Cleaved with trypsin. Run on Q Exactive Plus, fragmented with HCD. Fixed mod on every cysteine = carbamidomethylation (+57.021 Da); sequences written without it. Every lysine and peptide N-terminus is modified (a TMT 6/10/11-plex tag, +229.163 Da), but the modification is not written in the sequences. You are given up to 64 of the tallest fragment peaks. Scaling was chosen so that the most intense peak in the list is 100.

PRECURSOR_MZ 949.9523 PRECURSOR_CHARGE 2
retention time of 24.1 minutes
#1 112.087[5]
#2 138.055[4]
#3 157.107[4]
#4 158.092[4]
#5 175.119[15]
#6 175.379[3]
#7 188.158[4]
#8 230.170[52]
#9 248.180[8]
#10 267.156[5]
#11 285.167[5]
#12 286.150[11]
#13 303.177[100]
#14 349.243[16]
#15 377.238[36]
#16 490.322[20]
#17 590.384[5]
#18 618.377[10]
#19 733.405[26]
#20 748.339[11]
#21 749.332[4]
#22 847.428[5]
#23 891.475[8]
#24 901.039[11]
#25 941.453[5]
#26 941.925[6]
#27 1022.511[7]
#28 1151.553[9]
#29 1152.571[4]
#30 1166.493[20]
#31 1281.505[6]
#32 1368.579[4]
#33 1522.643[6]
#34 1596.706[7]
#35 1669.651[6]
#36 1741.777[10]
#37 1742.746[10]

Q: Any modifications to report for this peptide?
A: No, none to report.

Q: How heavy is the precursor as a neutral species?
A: Multiplying (m/z − 1.00728) by 2 gives a neutral mass of 1897.890 Da.

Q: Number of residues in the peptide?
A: It has 14 residues.

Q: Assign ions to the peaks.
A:
* 175.119 = y1
* 303.177 = y2
* 748.339 = y6
* 1166.493 = y10
* 1281.505 = y11
* 1522.643 = y13
* 377.238 = b1
* 490.322 = b2
* 618.377 = b3
* 733.405 = b4
* 891.475 = b6
* 1022.511 = b7
* 1151.553 = b8
* 1596.706 = b12
* 157.107 = y1-H2O
* 158.092 = y1-NH3
* 285.167 = y2-H2O
* 286.150 = y2-NH3
* 349.243 = a1
* 590.384 = a3
* 112.087 = imm(R-NH3)
* 230.170 = cleaved tag

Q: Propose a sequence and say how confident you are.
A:
* FLQDGTMEGCLDQR	99%

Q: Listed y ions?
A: y1, y2, y6, y10, y11 and y13.